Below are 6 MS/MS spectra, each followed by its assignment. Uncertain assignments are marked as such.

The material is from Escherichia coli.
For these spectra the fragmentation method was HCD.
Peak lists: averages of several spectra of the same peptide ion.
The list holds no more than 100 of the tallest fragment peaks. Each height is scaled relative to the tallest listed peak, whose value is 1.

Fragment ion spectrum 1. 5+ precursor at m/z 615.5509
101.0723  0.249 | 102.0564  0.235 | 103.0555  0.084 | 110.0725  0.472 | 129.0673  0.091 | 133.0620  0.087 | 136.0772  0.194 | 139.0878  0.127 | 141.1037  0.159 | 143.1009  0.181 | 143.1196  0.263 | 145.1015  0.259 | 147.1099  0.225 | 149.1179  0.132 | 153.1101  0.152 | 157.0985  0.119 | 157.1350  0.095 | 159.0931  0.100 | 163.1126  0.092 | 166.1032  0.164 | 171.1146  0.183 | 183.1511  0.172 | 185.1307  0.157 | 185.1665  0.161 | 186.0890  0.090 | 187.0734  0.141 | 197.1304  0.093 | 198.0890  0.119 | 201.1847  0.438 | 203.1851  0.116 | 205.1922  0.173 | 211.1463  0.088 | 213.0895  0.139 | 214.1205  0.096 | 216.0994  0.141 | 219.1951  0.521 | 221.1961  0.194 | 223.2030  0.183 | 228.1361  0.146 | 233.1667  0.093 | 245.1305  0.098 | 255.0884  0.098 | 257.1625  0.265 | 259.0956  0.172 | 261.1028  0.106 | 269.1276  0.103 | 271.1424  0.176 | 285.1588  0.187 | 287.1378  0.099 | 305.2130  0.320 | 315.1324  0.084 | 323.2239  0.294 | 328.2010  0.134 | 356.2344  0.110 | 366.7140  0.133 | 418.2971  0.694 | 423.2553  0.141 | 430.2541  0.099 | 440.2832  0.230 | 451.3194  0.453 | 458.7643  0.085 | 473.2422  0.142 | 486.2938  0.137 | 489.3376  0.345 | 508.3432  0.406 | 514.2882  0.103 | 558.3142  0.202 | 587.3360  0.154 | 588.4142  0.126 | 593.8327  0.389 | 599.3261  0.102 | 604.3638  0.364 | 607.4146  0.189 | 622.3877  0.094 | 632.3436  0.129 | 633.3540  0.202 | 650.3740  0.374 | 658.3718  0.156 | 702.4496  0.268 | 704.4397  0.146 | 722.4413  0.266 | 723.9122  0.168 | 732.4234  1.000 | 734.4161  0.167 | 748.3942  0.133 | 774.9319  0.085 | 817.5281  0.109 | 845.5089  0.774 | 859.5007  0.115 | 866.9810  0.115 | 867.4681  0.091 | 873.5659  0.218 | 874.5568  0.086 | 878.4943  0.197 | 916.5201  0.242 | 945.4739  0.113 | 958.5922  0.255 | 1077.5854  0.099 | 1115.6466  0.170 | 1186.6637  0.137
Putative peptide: [iTRAQ8plex]-IADQLIVGGGIANTFIAAQGHDVGK[iTRAQ8plex]
Chance of being right: 99%
Could also be: none close
Calculated monoisotopic mass: 3072.7181 Da | Species: Escherichia coli
Identified fragments: Imm-Q = 101.07; Imm-H = 110.07; internal-VGG = 214.12; internal-GGI = 228.14; internal-ANT-H2O = 269.13; internal-AAQ = 271.14; internal-GGGI = 285.16; internal-ANT = 287.14; cleaved tag = 305.21; internal-ADQ = 315.13; b1+ = 418.30; y5++ = 430.25; y1+ = 451.32; y6++ = 458.76; b2+ = 489.34; y2+ = 508.34; y7-NH3++ = 514.29; y8++ = 558.31; y9++ = 593.83; b3+ = 604.36; y3+ = 607.41; y10++ = 650.37; y4-H2O+ = 704.44; y4+ = 722.44; y11++ = 723.91; b4+ = 732.42; b5+ = 845.51; y5+ = 859.50; y14++ = 866.98; y14++ iso1 = 867.47; y6+ = 916.52; b6+ = 958.59; y9+ = 1186.66

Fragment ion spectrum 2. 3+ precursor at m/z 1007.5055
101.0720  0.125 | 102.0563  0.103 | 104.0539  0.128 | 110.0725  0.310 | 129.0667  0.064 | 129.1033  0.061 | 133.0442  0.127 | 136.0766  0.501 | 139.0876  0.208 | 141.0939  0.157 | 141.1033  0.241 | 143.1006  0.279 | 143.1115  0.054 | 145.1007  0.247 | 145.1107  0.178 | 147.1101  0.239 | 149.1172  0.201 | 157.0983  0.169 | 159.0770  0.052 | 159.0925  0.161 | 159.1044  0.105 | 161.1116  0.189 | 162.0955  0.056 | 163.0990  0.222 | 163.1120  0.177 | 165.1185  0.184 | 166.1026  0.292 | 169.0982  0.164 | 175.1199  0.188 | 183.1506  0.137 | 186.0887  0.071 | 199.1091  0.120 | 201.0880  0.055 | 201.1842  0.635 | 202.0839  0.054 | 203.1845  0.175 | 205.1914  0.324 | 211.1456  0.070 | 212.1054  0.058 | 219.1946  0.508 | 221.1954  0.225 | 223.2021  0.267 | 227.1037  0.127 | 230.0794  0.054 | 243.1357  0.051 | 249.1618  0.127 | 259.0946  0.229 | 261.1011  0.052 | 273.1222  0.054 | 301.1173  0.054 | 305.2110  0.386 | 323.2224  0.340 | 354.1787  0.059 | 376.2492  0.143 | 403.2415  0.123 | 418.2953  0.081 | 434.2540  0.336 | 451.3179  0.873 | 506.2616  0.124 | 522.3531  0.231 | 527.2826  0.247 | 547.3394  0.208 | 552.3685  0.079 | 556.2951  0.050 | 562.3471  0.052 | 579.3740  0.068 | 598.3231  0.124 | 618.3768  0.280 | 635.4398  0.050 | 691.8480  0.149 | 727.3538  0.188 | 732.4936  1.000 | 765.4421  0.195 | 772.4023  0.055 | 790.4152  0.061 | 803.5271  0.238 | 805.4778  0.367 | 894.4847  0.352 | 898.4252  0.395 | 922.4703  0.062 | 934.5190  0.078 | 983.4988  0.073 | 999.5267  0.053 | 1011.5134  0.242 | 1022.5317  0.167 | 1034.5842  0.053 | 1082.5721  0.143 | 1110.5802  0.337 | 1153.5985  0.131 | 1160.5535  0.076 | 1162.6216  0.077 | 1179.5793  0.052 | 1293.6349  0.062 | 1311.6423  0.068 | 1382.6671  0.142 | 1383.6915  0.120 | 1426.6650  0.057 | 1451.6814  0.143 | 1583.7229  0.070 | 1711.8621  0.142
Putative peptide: [iTRAQ8plex]-ELAFEQMNN[Deamidated]AEYIEVEPEQK[iTRAQ8plex]
Chance of being right: 60%
Could also be: [iTRAQ8plex]-ELAFEQMN[Deamidated]NAEYIEVEPEQK[iTRAQ8plex] (40%)
Species: Escherichia coli
Identified fragments for the first candidate: Imm-Q = 101.07; Imm-E = 102.06; Imm-M = 104.05; Imm-Y = 136.08; internal-NN[Deamidated]A = 301.12; cleaved tag = 305.21; y4++ = 403.24; b1+ = 434.25; y1+ = 451.32; b2+ = 547.34; y2-NH3+ = 562.35; y2+ = 579.37; b3+ = 618.38; b4+ = 765.44; y4+ = 805.48; b5+ = 894.48; y5+ = 934.52; b6+ = 1022.53; b7+ = 1153.60; y7+ = 1162.62; b9+ = 1382.67; b9+ iso1 = 1383.69

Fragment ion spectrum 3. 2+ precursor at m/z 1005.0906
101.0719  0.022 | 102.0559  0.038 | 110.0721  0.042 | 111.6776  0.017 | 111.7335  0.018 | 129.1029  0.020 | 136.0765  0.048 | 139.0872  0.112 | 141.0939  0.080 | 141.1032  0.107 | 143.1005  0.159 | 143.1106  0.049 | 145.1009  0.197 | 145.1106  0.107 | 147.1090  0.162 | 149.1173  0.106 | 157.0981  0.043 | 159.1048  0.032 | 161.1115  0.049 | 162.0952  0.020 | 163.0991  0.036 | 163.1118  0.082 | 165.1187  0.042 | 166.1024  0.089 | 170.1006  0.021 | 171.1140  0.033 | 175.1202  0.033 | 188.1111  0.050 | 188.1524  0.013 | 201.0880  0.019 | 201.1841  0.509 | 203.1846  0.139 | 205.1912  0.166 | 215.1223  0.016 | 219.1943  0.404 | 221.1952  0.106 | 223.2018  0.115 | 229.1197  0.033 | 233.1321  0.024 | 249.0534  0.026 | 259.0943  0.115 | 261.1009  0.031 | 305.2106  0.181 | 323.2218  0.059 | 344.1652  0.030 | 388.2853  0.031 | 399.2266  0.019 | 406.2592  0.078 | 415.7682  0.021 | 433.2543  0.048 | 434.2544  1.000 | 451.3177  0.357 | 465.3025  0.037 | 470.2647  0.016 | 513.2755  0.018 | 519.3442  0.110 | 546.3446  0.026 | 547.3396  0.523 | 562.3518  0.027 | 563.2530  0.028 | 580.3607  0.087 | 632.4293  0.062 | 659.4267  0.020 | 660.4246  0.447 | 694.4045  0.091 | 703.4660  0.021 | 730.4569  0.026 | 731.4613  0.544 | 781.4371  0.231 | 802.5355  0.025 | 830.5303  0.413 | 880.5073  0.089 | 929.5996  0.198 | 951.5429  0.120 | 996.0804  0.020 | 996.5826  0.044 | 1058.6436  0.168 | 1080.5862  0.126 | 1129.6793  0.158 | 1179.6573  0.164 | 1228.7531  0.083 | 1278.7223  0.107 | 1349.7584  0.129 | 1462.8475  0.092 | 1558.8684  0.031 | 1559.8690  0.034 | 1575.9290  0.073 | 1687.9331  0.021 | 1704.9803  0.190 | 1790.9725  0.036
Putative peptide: [iTRAQ8plex]-EILAVVEAVSNEK[iTRAQ8plex]
Chance of being right: 99%
Could also be: none close
Calculated monoisotopic mass: 2008.1666 Da | Species: Escherichia coli
Identified fragments: Imm-E = 102.06; internal-AV = 171.11; internal-EA = 201.09; internal-VE = 229.12; cleaved tag = 305.21; internal-AVVE = 399.23; a1+ = 406.26; b1+ = 434.25; y1+ = 451.32; a2+ = 519.34; b2+ = 547.34; y2-H2O+ = 562.35; y2+ = 580.36; a3+ = 632.43; b3+ = 660.42; y3+ = 694.40; a4+ = 703.47; b4+ = 731.46; y4+ = 781.44; a5+ = 802.54; b5+ = 830.53; y5+ = 880.51; b6+ = 929.60; y6+ = 951.54; p-H2O++ = 996.08; p-NH3++ = 996.58; b7+ = 1058.64; y7+ = 1080.59; b8+ = 1129.68; y8+ = 1179.66; b9+ = 1228.75; y9+ = 1278.72; y10+ = 1349.76; y11+ = 1462.85; b12+ = 1558.87; b12+ iso1 = 1559.87; y12+ = 1575.93

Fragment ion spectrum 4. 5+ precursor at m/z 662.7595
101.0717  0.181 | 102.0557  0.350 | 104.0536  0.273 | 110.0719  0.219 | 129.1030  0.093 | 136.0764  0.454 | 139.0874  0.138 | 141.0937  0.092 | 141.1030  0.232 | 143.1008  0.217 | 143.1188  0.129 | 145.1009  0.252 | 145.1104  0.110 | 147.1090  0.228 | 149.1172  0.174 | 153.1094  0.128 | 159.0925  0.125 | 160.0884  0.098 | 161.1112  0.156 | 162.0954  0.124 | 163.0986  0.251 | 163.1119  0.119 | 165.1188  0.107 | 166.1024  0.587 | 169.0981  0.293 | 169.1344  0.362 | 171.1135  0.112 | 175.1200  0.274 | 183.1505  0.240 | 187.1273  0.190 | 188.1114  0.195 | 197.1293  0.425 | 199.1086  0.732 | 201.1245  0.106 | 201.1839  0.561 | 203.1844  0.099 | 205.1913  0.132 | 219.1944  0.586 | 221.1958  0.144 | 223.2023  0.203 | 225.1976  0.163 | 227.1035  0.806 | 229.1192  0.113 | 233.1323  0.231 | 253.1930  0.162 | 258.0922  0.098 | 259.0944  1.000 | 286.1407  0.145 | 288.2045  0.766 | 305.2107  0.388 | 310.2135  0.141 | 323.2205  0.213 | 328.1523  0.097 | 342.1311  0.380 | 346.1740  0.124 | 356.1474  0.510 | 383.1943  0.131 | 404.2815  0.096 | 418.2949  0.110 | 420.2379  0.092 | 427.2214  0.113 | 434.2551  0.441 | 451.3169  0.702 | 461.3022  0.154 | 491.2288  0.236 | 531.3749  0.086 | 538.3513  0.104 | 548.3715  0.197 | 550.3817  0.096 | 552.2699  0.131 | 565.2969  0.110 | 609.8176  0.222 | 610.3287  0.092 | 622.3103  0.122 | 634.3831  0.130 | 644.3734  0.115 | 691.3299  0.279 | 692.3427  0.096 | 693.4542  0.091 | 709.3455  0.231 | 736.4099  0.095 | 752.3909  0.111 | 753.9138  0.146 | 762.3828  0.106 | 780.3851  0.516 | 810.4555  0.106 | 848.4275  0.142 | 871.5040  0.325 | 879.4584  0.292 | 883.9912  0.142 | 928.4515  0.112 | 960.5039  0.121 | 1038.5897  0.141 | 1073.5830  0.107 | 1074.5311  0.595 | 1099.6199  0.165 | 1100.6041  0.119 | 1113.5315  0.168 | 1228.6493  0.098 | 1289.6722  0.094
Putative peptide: [iTRAQ8plex]-EMGSAVPEEPVLFIK[iTRAQ8plex]PETALC[Carbamidomethyl]DLR
Chance of being right: 99%
Could also be: none close
Calculated monoisotopic mass: 3308.7610 Da | Species: Escherichia coli
Identified fragments: Imm-E = 102.06; Imm-M = 104.05; y1+ = 175.12; y2+ = 288.20; cleaved tag = 305.21; internal-PVL = 310.21; internal-PET = 328.15; internal-PEE = 356.15; b1+ = 434.26; internal-PEEPV = 552.27; b2+ = 565.30; b3+ = 622.31; b4-H2O+ = 691.33; b4-H2O+ iso1 = 692.34; internal-FIK[iTRAQ8plex] = 693.45; b4+ = 709.35; a5+ = 752.39; y10++ = 753.91; b5-H2O+ = 762.38; b5+ = 780.39; y11++ = 810.46; y7+ = 848.43; b6+ = 879.46; y12++ = 883.99; y15++ = 1038.59; y9+ = 1074.53

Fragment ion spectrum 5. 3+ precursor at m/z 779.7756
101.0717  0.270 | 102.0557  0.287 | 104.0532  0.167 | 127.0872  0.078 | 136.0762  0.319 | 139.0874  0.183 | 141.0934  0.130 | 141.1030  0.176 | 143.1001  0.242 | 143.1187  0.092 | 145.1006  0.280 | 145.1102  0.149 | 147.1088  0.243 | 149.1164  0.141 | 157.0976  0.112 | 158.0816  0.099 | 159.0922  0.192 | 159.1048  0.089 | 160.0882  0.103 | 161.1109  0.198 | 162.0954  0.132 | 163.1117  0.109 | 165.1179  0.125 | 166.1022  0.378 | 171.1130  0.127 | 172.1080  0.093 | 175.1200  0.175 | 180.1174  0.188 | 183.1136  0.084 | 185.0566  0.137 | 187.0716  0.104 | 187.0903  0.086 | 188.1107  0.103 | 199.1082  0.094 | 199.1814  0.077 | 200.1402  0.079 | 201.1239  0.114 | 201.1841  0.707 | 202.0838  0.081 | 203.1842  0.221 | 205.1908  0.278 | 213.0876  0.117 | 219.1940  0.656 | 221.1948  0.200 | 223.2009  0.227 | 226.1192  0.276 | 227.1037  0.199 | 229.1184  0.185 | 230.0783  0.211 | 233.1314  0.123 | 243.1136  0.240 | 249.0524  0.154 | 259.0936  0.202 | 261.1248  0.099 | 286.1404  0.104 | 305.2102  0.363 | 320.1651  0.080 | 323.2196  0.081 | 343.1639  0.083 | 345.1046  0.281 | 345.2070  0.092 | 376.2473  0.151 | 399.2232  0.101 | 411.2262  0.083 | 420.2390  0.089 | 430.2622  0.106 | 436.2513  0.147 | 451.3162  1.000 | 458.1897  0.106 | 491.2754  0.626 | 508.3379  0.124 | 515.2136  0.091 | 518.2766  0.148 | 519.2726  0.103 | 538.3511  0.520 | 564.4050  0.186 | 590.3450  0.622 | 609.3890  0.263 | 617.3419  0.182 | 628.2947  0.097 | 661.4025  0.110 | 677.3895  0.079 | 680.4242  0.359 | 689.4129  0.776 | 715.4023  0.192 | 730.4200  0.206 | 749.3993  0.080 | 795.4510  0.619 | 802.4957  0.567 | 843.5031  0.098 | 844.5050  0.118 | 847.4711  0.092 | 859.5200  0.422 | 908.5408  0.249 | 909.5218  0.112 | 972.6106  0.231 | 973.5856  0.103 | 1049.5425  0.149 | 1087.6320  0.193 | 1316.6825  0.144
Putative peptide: [iTRAQ8plex]-ADVVLGLDNN[Deamidated]LLDAASK[iTRAQ8plex]
Chance of being right: 55%
Could also be: [iTRAQ8plex]-ADVVLGLDN[Deamidated]NLLDAASK[iTRAQ8plex] (45%)
Species: Escherichia coli
Identified fragments for the first candidate: internal-GLD = 286.14; cleaved tag = 305.21; internal-LDN = 343.16; internal-DNN[Deamidated] = 345.10; b1+ = 376.25; internal-LGLD = 399.22; y1+ = 451.32; internal-LDNN[Deamidated] = 458.19; b2+ = 491.28; y2+ = 538.35; b3+ = 590.35; y3+ = 609.39; y9-NH3++ = 617.34; y4+ = 680.42; b4+ = 689.41; y5+ = 795.45; b5+ = 802.50; b6+ = 859.52; y6+ = 908.54; b7+ = 972.61; b8+ = 1087.63; b10+ = 1316.68

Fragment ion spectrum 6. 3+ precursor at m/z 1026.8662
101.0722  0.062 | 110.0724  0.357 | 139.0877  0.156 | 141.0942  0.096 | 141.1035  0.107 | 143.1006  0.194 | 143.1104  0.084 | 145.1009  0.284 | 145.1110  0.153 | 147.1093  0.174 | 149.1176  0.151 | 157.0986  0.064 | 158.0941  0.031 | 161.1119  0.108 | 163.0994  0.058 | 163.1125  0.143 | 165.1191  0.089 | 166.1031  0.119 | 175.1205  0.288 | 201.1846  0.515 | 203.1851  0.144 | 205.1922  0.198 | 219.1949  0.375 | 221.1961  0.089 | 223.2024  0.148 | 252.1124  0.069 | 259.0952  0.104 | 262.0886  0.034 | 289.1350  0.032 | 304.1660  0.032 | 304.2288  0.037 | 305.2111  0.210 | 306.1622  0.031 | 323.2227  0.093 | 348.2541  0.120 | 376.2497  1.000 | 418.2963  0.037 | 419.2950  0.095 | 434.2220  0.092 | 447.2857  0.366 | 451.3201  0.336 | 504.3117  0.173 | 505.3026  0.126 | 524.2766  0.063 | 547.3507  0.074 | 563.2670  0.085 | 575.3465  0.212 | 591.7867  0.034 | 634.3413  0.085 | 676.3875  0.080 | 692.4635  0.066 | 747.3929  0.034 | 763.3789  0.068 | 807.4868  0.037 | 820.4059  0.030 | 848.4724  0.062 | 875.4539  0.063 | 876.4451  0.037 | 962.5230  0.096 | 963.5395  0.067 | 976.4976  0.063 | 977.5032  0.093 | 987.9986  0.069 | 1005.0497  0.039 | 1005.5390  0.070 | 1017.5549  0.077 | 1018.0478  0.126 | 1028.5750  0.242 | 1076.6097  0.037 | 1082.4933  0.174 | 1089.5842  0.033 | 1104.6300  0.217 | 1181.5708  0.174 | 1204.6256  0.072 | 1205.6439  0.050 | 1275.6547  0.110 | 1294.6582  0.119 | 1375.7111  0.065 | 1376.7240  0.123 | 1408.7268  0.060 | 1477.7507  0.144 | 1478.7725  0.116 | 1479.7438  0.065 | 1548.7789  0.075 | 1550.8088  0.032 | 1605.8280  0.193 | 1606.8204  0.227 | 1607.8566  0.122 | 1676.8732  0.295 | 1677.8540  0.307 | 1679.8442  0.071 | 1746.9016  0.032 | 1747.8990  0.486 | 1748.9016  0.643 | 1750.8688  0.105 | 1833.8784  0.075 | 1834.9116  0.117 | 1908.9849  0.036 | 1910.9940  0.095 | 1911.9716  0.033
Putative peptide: [iTRAQ8plex]-AEEEGFDVILQTSHNPAEDLQK[iTRAQ8plex]
Chance of being right: 99%
Could also be: none close
Calculated monoisotopic mass: 3077.5767 Da | Species: Escherichia coli
Identified fragments: Imm-Q = 101.07; Imm-H = 110.07; cleaved tag = 305.21; a1+ = 348.25; b1+ = 376.25; y1+ = 451.32; b2+ = 505.30; b3+ = 634.34; y3+ = 692.46; b4+ = 763.38; y4+ = 807.49; b5+ = 820.41; b15++ = 988.00; b7+ = 1082.49; y7+ = 1104.63; b8+ = 1181.57; b9+ = 1294.66